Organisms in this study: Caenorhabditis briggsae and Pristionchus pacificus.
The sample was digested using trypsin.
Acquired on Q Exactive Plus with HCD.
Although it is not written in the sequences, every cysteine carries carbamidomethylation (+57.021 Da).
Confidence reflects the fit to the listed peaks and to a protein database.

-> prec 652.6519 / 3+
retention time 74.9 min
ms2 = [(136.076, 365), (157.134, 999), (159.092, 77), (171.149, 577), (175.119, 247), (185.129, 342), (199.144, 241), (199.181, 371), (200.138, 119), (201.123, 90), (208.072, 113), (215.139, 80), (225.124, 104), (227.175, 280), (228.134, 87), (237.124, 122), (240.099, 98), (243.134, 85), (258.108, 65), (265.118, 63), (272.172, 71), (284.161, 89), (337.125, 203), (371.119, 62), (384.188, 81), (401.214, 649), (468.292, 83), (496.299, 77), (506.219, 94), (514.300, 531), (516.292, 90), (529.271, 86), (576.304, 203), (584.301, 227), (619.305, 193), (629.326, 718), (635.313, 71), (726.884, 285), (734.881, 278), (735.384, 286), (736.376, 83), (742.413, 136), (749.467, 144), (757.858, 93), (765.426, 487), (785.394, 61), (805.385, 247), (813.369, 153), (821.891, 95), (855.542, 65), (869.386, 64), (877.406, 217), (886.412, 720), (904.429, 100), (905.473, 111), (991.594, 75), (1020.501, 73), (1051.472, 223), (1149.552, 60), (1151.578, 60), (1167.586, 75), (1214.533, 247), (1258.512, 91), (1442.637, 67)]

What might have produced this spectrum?
AIEQIDHEDYIDIPER [0.99]

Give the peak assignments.
136.08 = immonium Y; 157.13 = a2; 175.12 = y1; 185.13 = b2; 215.14 = internal IE-CO; 225.12 = internal IE-H2O; 240.10 = internal EQ-H2O; 243.13 = internal IE; 258.11 = internal EQ; 384.19 = y3-NH3; 401.21 = y3; 514.30 = y4; 629.33 = y5; 742.41 = y6; 757.86 = y12++; 813.37 = y13-NH3++; 821.89 = y13++; 877.41 = y14-H2O++; 886.41 = y14++; 905.47 = y7; 1020.50 = y8; 1051.47 = b9; 1149.55 = y9; 1214.53 = b10; 1442.64 = b12

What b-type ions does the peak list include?
b2, b9, b10 and b12.

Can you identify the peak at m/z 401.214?
m/z 401.214 is y3: the last 3 residues (PER), charge 1+.

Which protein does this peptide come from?
Gcn-1 (WBGene00092102, A0A2A6BR36, Pristionchus pacificus), residues 751 to 766.